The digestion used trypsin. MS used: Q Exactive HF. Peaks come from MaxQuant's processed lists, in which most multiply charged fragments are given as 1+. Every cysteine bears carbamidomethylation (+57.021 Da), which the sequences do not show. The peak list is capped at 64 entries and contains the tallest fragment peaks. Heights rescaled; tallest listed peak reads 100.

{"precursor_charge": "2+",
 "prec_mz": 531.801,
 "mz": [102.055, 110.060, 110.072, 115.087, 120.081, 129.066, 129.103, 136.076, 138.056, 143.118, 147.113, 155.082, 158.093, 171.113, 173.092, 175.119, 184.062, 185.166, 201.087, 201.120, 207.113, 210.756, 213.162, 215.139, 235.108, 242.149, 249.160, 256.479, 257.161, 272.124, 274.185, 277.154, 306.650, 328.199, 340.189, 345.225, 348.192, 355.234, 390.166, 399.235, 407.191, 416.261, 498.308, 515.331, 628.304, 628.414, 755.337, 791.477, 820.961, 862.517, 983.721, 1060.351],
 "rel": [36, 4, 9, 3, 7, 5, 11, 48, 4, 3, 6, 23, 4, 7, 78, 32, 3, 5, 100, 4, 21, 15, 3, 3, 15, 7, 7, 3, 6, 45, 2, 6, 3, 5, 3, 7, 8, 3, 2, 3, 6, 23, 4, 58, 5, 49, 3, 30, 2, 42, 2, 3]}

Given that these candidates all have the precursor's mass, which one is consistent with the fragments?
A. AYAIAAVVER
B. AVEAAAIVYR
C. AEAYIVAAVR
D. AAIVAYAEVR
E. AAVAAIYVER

Best fit: C
Counting the matched b and y ions gives 2 for A, 2 for B, 10 for C, 3 for D and 3 for E.

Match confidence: 0.99
Peak assignments:
201.09 b2
173.09 a2
515.33 y5
628.41 y6
136.08 immonium Y
272.12 b3
862.52 y8
102.06 immonium E
175.12 y1
791.48 y7
416.26 y4
207.11 internal AY-CO
235.11 internal AY
348.19 internal AYI
171.11 internal VA
242.15 internal VAA
345.23 y3
249.16 internal YI-CO
257.16 y2-NH3
277.15 internal YI
328.20 y3-NH3
185.17 internal IV-CO
158.09 y1-NH3
498.31 y5-NH3
355.23 internal IVAA
399.24 y4-NH3
213.16 internal IV
143.12 internal VA-CO
274.19 y2